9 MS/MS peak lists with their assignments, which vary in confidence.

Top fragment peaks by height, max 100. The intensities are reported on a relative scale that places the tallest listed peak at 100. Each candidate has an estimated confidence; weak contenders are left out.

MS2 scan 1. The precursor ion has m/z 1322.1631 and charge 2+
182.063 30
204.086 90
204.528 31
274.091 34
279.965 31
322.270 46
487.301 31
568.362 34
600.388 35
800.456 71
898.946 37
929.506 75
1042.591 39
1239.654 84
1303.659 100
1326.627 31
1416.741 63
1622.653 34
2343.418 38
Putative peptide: YSAMLAGYQNQINM[+15.9949]LEAELAQLR
Posterior probability: 90%
Mass error: +10.7 ppm
Taxon: Danio rerio
Fragment assignments: y4 487.301; y5 600.388; y7 800.456; y8 929.506; y9 1042.591; y11 1303.659; y12 1416.741

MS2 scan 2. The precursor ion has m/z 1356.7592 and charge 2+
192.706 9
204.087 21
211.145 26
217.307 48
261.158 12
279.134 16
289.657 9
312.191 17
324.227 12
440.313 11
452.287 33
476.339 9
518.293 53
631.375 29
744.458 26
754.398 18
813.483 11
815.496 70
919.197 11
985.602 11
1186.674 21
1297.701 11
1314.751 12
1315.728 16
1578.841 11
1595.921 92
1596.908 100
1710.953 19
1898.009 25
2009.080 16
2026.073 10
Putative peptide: FITPLLQSTNPALQNSAVALLGNLSK with an M+2 precursor
Posterior probability: 85%
Taxon: Danio rerio
Fragment assignments: y5 518.293; y6 631.375; y7 744.458; y8 815.496; y10 985.602; y12 1186.674; y13 1314.751; y16 1595.921; y19 1898.009; y20 2026.073; b2 261.158; b7 813.483; y13-NH3 1297.701; y20-NH3 2009.080; internal-PL 211.145; internal-ITP 312.191; internal-PLL 324.227; internal-PLLQ 452.287

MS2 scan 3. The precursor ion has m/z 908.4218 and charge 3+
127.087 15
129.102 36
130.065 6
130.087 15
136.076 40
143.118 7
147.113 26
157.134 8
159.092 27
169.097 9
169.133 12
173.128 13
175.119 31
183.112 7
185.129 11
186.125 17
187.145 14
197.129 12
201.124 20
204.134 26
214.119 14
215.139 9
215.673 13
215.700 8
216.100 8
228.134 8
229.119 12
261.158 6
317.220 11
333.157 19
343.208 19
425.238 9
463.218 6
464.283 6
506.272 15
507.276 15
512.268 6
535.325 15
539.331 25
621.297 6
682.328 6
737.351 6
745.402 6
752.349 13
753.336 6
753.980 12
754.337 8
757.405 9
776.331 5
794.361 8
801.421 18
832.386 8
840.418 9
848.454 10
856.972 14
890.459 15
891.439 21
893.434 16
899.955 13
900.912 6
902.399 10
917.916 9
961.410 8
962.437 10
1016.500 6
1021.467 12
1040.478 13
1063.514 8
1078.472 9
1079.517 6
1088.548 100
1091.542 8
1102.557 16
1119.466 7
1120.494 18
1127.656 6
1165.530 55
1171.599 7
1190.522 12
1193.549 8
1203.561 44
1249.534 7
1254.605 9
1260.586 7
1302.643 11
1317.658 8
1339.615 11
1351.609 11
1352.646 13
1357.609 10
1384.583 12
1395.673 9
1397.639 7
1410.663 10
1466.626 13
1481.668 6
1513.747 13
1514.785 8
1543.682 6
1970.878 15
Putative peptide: LDLSDHAHDDAHGFQFDHEAFLGK with an M+1 precursor
Posterior probability: 90%
Taxon: Danio rerio
Fragment assignments: y1 147.113; y2 204.134; y3 317.220; y4 464.283; y5 535.325; y7 801.421; y9 1063.514; y12 1395.673; y17 1970.878; y18^2 1021.467; b2 229.119; b7 752.349; b10 1119.466; b11 1190.522; b13 1384.583; b17^2 961.410; y1-H2O 129.102; y1-NH3 130.087; y2-H2O 186.125; a2 201.124; p-NH3^3 902.399

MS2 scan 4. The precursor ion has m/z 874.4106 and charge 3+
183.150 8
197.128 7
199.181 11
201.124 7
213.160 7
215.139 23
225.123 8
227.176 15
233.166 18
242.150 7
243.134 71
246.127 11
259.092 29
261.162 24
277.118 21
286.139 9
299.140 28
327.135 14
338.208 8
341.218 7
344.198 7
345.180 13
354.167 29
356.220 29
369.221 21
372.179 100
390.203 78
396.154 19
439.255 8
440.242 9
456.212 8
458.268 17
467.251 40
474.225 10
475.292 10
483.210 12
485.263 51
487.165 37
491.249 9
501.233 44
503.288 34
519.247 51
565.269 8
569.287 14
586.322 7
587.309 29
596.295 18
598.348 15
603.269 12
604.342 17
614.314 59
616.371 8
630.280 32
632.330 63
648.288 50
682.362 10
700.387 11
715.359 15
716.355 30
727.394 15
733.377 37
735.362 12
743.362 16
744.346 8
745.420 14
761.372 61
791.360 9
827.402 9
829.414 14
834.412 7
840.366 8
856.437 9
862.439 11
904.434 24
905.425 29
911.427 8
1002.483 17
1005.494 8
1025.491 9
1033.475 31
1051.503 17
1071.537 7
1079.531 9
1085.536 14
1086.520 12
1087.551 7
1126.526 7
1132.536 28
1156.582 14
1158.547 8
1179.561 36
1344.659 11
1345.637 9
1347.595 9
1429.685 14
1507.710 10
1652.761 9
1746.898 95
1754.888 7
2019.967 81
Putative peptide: YYC[+57.0215]LPTGLGSYGMASEEELHLTK with an M+2 precursor
Posterior probability: 80%
Fragment assignments: y9 1085.536; y10 1156.582; y12 1344.659; y13 1507.710; y17^2 911.427; y19 2019.967; b2 327.135; b3 487.165; b9 1025.491; y8-NH3^2 491.249; a2 299.140

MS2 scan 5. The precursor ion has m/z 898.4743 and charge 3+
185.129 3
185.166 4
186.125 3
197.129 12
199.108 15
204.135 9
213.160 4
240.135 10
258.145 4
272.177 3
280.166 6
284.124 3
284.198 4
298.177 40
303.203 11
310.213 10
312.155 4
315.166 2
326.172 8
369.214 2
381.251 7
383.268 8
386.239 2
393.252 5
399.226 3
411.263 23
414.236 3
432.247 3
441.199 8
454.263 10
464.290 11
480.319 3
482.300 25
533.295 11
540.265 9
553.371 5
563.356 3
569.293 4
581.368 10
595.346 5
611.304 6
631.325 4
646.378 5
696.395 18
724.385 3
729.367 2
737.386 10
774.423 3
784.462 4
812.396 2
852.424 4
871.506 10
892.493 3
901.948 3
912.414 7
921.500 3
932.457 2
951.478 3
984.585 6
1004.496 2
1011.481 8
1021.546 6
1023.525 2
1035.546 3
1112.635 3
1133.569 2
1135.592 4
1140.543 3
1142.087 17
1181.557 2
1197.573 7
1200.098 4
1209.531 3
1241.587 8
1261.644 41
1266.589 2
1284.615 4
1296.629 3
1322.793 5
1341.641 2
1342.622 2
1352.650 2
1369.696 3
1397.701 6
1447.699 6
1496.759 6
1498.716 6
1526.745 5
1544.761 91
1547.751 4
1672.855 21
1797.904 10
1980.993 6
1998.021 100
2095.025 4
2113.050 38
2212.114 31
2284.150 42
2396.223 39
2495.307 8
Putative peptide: TPVLAVDPVEKPGEPENFQITEVGK
Posterior probability: 75%
Fragment assignments: y2 204.135; y3 303.203; y4 432.247; y5 533.295; y6 646.378; y8 921.500; y9 1035.546; y11 1261.644; y11^2 631.325; y13 1447.699; y14 1544.761; y15 1672.855; y18 1998.021; y19 2113.050; y20 2212.114; y21^2 1142.087; y22 2396.223; y23 2495.307; b2 199.108; b3 298.177; b4 411.263; b5 482.300; b6 581.368; b7 696.395; y2-H2O 186.125; y4-H2O 414.236; y5-H2O^2 258.145; y14-H2O 1526.745; y18-NH3 1980.993; y19-H2O 2095.025; y21-NH3^2 1133.569; b3-H2O 280.166; b4-H2O 393.252; b5-H2O 464.290; b6-H2O 563.356; a4 383.268; a6 553.371; internal-LA 185.129; internal-VL-CO 185.166; internal-PV 197.129; internal-VL 213.160; internal-PGE 284.124; internal-VLA 284.198; internal-PVL 310.213; internal-VDP 312.155; internal-PVE 326.172; internal-PVLA 381.251; internal-LAVD 399.226; internal-DPVE 441.199; internal-PVLAV 480.319; internal-PVLAVD 595.346

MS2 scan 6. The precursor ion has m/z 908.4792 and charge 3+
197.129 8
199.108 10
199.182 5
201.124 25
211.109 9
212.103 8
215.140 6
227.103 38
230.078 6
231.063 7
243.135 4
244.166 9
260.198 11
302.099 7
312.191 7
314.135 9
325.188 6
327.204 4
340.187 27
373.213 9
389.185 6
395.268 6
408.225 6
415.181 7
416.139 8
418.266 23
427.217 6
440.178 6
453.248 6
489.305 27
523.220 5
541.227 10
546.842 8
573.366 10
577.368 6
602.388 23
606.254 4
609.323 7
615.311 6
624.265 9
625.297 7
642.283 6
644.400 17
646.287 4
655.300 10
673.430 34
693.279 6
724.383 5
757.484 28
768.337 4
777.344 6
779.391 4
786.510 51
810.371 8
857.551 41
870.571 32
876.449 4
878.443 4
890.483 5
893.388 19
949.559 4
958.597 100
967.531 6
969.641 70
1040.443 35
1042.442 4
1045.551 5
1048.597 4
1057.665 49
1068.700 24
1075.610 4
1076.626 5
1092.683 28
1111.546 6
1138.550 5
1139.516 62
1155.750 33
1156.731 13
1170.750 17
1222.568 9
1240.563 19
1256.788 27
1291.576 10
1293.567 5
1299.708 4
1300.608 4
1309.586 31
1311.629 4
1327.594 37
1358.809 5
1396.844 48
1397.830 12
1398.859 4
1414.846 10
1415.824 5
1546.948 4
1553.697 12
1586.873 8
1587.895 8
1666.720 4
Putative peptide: N[+0.9840]DANPATHAFVTSPEIVTALAIAGTLK
Posterior probability: 90%
Mass error: -0.7 ppm
Taxon: Danio rerio
Fragment assignments: y2 260.198; y4 418.266; y5 489.305; y6 602.388; y7 673.430; y8 786.510; y9 857.551; y10 958.597; y11 1057.665; y12 1170.750; y14 1396.844; b2 231.063; b3 302.099; b4 416.139; b10 1040.443; b11 1139.516; b12 1240.563; b13 1327.594; b15 1553.697; b15^2 777.344; y4-NH3^2 201.124; y12-NH3^2 577.368; b13-H2O 1309.586; b13-H2O^2 655.300; b15-H2O^2 768.337; internal-TL-H2O 197.129; internal-PE-CO 199.108; internal-NP 212.103; internal-TL 215.140; internal-PE 227.103; internal-EI 243.135; internal-SPE 314.135; internal-PEI 340.187; internal-TSPE 415.181; internal-SPEI 427.217

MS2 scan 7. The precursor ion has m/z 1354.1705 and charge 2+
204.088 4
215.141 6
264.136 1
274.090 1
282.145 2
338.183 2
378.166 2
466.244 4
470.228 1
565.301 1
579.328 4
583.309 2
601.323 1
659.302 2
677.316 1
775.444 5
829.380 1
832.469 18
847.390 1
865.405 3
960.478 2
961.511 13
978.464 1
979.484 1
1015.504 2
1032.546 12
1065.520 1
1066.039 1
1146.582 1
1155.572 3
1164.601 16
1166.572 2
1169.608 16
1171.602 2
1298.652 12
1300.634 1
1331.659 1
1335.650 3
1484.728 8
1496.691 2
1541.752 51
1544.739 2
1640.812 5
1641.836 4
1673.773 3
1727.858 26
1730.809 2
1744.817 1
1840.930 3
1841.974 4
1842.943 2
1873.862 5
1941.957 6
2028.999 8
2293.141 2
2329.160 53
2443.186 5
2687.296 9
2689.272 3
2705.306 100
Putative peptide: VYDPTTSTLSVGWEHAEGPVIQYR with an M+2 precursor
Posterior probability: 99%
Taxon: Danio rerio
Fragment assignments: y2 338.183; y3 466.244; y4 579.328; y6 775.444; y7 832.469; y8 961.511; y9 1032.546; y10 1169.608; y11 1298.652; y12 1484.728; y13 1541.752; y14 1640.812; y15 1727.858; y16 1840.930; y17 1941.957; y18 2028.999; y22 2443.186; b3 378.166; b6 677.316; b8 865.405; b9 978.464; b10 1065.520; b15 1673.773; b16 1744.817; b17 1873.862; y9-NH3 1015.504; y21-H2O^2 1155.572; b6-H2O 659.302; b8-H2O 847.390; b9-H2O 960.478; b11-H2O 1146.582; p 2705.306; internal-TL 215.141; internal-PTTSTL 601.323

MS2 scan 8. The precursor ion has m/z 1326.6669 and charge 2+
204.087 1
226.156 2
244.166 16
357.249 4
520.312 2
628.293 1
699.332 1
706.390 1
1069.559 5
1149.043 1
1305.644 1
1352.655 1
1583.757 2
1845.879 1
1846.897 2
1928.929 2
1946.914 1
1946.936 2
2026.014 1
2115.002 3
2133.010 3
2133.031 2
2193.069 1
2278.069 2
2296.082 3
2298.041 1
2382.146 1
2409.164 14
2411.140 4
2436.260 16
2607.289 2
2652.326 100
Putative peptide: TDSPQVALTRPGETQTYTWYLPK
Posterior probability: 40%
Fragment assignments: y2 244.166; y3 357.249; y4 520.312; y5 706.390; y13 1583.757; y21 2436.260; b6 628.293; b7 699.332; b10 1069.559; b17 1845.879; b18 1946.936; b19 2133.031; b20 2296.082; b21 2409.164; y2-H2O 226.156; b18-H2O 1928.929; b19-H2O 2115.002; b20-H2O 2278.069; p 2652.326; b17 13C 1846.897

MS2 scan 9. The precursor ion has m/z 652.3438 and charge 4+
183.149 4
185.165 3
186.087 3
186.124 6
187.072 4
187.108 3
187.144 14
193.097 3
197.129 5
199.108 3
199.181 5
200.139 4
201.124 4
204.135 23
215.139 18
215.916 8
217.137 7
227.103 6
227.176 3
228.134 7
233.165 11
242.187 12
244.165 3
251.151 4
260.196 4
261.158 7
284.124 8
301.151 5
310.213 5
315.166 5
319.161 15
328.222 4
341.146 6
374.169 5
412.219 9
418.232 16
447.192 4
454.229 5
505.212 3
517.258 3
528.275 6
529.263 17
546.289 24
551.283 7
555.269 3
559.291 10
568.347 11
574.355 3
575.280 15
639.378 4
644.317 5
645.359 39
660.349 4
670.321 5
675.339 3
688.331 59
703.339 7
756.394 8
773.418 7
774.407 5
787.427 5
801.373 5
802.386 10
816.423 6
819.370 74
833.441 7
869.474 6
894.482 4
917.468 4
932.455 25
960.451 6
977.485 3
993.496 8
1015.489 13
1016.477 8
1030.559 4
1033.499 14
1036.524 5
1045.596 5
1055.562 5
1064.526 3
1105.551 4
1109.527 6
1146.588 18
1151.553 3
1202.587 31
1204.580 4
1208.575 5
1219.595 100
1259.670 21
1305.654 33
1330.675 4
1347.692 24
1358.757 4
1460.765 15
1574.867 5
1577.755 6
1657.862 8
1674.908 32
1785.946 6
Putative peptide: KGEPFEMLTIIKPEGYQVQVN[+0.9840]GK
Posterior probability: 99%
Mass error: -0.0 ppm
Taxon: Danio rerio
Fragment assignments: y2 204.135; y3 319.161; y4 418.232; y5 546.289; y6 645.359; y7 773.418; y9 993.496; y11 1219.595; y12 1347.692; y13 1460.765; y14^2 787.427; y15 1674.908; b2 186.124; b3 315.166; b4 412.219; b5 559.291; b6 688.331; b7 819.370; b8 932.455; b9 1033.499; b9^2 517.258; b10 1146.588; b11 1259.670; b16^2 917.468; y2-NH3 187.108; y3-H2O 301.151; y5-NH3 529.263; y7-NH3 756.394; y12-NH3 1330.675; y15-NH3 1657.862; b6-H2O 670.321; b9-H2O 1015.489; b9-NH3 1016.477; internal-GE 187.072; internal-LT-CO 187.144; internal-LT-H2O 197.129; internal-EP-CO 199.108; internal-II-CO 199.181; internal-QV-CO 200.139; internal-LT 215.139; internal-EP 227.103; internal-II 227.176; internal-QV 228.134; internal-IK 242.187; internal-GEP 284.124; internal-LTI-H2O 310.213; internal-LTI 328.222; internal-EPF 374.169; internal-PFEM 505.212

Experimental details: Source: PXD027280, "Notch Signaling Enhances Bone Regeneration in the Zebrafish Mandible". The biological source of the sample is Danio rerio. Proteolysis: trypsin. The instrument in this experiment was Q Exactive HF. Fragment m/z values are singly charged equivalents where a charge could be assigned, and as recorded otherwise.